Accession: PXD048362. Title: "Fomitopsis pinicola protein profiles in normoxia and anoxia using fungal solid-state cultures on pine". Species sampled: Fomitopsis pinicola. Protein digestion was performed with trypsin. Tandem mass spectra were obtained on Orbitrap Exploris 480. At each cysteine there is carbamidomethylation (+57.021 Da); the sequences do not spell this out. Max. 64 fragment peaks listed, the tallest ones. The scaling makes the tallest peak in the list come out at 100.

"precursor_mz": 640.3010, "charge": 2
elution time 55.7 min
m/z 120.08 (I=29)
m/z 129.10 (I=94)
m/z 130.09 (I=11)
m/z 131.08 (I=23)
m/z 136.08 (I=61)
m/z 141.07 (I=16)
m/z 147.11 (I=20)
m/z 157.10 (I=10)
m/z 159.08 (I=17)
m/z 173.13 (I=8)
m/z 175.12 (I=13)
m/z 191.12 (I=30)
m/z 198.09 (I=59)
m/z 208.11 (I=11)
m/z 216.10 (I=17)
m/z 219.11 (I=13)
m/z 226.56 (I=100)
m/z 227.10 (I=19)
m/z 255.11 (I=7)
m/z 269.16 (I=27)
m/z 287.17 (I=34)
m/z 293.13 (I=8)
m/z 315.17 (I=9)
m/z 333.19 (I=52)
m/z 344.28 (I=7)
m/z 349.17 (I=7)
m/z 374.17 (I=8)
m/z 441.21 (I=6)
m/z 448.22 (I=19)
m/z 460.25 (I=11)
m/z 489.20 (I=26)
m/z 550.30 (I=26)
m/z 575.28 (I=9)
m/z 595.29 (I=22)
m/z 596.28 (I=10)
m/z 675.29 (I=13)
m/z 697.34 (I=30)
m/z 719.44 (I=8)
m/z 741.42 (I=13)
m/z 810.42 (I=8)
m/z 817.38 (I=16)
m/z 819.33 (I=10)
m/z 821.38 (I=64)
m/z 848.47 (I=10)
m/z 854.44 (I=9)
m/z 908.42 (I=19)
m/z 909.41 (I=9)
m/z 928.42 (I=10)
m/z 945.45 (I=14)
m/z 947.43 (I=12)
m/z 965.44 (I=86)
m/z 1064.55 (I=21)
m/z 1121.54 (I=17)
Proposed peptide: GTGVGSPEFDWK
Chance of being right: 99%
Calculated mass: 1278.5881 Da | Matched intensity: 57% | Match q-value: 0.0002 | Source protein: Glutathione reductase (FOMPIDRAFT_1037476, S8E5B9) | Location: 81-92 | Neutral mass: 1278.587 Da
Assignments:
m/z 120.08 (I=29) [immonium F]
m/z 129.10 (I=94) [y1-H2O]
m/z 130.09 (I=11) [y1-NH3]
m/z 131.08 (I=23) [a2]
m/z 136.08 (I=61) [unassigned]
m/z 141.07 (I=16) [b2-H2O]
m/z 147.11 (I=20) [y1]
m/z 157.10 (I=10) [int GV]
m/z 159.08 (I=17) [b2]
m/z 173.13 (I=8) [unassigned]
m/z 175.12 (I=13) [unassigned]
m/z 191.12 (I=30) [unassigned]
m/z 198.09 (I=59) [b3-H2O]
m/z 208.11 (I=11) [unassigned]
m/z 216.10 (I=17) [b3]
m/z 219.11 (I=13) [unassigned]
m/z 226.56 (I=100) [unassigned]
m/z 227.10 (I=19) [int PE]
m/z 255.11 (I=7) [unassigned]
m/z 269.16 (I=27) [unassigned]
m/z 287.17 (I=34) [a4]
m/z 293.13 (I=8) [unassigned]
m/z 315.17 (I=9) [b4]
m/z 333.19 (I=52) [y2]
m/z 344.28 (I=7) [unassigned]
m/z 349.17 (I=7) [unassigned]
m/z 374.17 (I=8) [int PEF]
m/z 441.21 (I=6) [b6-H2O]
m/z 448.22 (I=19) [y3]
m/z 460.25 (I=11) [unassigned]
m/z 489.20 (I=26) [int PEFD]
m/z 550.30 (I=26) [unassigned]
m/z 575.28 (I=9) [unassigned]
m/z 595.29 (I=22) [y4]
m/z 596.28 (I=10) [unassigned]
m/z 675.29 (I=13) [unassigned]
m/z 697.34 (I=30) [unassigned]
m/z 719.44 (I=8) [unassigned]
m/z 741.42 (I=13) [unassigned]
m/z 810.42 (I=8) [unassigned]
m/z 817.38 (I=16) [unassigned]
m/z 819.33 (I=10) [unassigned]
m/z 821.38 (I=64) [y6]
m/z 848.47 (I=10) [unassigned]
m/z 854.44 (I=9) [unassigned]
m/z 908.42 (I=19) [y7]
m/z 909.41 (I=9) [unassigned]
m/z 928.42 (I=10) [unassigned]
m/z 945.45 (I=14) [unassigned]
m/z 947.43 (I=12) [b10]
m/z 965.44 (I=86) [y8]
m/z 1064.55 (I=21) [unassigned]
m/z 1121.54 (I=17) [y10]
Likely interfering peptide: HLDLAM[+15.9949]IYQNQDEVGR/3 at m/z 639.97, with y1 at 175.12; b5 at 550.30; b6 at 697.34; b7 at 810.42; y7 at 817.38